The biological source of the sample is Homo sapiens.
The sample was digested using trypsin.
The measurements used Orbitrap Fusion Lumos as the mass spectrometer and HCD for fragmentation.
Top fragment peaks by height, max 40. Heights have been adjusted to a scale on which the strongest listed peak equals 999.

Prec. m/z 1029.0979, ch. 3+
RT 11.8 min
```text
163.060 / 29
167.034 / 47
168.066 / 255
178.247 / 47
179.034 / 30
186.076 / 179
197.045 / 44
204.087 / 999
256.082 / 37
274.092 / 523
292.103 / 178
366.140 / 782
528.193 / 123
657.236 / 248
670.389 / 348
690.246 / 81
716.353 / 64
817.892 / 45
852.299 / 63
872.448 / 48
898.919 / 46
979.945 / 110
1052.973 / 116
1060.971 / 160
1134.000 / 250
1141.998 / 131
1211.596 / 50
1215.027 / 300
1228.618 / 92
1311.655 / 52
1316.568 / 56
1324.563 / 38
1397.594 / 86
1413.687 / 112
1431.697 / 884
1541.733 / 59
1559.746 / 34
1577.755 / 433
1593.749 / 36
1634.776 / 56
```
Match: EN[Glycan:HexNAc3Hex5Fuc1NeuAc1]ISDPTSPLR, good
Mods: an N-glycan of composition HexNAc3Hex5Fuc1NeuAc1 on N2
Formula: C122H201N19O72
Precursor mass error: +2.2 ppm
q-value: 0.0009
Species: Homo sapiens
Observed mass: 3084.272 Da
Stretches of unproven order: E1-I3, S4-D5, P6-R11
Labelled peaks:
y6: 670.389
y8: 872.448
ox HexNAc-2H2O: 168.066
ox HexNAc-H2O: 186.076
ox HexNAc: 204.087
ox NeuAc-H2O: 274.092
ox NeuAc: 292.103
ox HexHexNAc: 366.140
ox Hex2HexNAc: 528.193
ox HexHexNAcNeuAc: 657.236
Y1++: 716.353
Y2++: 817.892
Y3++: 898.919
Y4++: 979.945
Y5++: 1060.971
Y0: 1228.618
Y1: 1431.697
Y1+Fuc: 1577.755
Y2: 1634.776